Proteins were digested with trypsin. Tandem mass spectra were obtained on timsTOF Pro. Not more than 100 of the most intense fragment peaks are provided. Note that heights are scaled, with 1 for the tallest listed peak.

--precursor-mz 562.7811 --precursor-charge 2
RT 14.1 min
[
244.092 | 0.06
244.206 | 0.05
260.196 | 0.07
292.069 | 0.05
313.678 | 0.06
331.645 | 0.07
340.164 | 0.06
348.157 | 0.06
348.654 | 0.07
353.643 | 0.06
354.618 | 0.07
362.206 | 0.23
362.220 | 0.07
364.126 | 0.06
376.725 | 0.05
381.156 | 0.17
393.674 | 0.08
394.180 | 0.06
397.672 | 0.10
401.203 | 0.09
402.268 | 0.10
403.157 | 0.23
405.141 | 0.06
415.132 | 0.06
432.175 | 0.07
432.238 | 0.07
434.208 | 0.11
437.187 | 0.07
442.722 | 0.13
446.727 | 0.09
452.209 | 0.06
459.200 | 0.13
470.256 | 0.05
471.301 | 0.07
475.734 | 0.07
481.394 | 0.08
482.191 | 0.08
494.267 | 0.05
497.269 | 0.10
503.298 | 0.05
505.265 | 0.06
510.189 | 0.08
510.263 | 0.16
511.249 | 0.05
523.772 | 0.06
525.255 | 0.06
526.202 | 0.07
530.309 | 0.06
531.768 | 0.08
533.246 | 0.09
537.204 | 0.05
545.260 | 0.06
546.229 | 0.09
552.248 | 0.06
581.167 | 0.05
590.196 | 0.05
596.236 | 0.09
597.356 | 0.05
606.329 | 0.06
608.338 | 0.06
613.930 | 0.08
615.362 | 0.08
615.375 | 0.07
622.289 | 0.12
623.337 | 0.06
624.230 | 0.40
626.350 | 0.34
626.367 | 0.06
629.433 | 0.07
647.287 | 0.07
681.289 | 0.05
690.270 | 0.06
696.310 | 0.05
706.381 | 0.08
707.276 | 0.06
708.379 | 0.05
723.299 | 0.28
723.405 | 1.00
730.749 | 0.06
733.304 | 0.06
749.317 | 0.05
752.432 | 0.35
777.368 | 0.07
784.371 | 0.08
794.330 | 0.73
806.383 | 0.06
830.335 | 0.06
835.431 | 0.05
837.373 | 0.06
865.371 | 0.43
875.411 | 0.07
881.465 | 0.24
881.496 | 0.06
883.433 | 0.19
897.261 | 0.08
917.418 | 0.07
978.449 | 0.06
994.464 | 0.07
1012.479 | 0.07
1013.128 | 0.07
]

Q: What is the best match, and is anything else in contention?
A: DQEHNVAALK (prob. 99%)

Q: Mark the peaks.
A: 244.092 b2, 260.196 y2, 353.643 b6-NH3++, 376.725 y7++, 397.672 b7++, 402.268 y4, 432.238 y8-H2O++, 482.191 a4, 505.265 y9++, 510.189 b4, 596.236 a5, 615.375 y6, 624.230 b5, 723.299 b6, 752.432 y7, 794.330 b7, 837.373 a8, 865.371 b8, 881.465 y8, 978.449 b9

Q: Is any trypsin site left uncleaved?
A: None present.